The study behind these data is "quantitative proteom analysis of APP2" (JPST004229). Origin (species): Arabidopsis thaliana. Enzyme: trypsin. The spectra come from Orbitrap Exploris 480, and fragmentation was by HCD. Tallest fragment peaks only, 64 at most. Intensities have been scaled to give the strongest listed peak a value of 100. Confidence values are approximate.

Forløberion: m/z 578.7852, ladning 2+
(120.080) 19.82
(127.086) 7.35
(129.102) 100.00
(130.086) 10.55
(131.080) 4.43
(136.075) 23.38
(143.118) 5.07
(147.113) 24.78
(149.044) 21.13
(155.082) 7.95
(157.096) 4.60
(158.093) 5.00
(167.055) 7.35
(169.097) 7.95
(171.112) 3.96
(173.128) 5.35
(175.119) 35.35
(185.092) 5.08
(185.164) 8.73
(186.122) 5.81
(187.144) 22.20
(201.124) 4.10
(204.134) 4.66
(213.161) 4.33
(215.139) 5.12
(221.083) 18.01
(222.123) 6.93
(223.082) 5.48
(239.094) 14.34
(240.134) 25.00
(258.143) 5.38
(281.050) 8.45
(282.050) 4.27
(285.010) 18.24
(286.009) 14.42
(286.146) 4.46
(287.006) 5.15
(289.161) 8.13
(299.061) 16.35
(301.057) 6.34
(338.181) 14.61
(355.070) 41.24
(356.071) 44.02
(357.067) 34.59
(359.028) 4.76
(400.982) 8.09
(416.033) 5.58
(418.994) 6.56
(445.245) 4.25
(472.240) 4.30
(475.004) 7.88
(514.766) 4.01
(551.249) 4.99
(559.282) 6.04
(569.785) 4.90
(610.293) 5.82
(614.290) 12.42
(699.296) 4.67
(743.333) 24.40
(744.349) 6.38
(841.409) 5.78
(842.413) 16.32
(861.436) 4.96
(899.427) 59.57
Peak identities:
- y7, 899.43
- y1, 175.12
- b2-H2O, 240.13
- y5, 743.33
- imm Y, 136.08
- imm F, 120.08
- y6, 842.41
- y2, 338.18
- y4, 614.29
- b2, 258.14
- y1-NH3, 158.09
- parent-H2O++, 569.79
Matches:
1. EKGVEFEYR (prob. 99%)
Formula: C52H77N13O17 | Calculated monoisotopic mass: 1155.5560 Da | Share of listed intensity explained: 29% | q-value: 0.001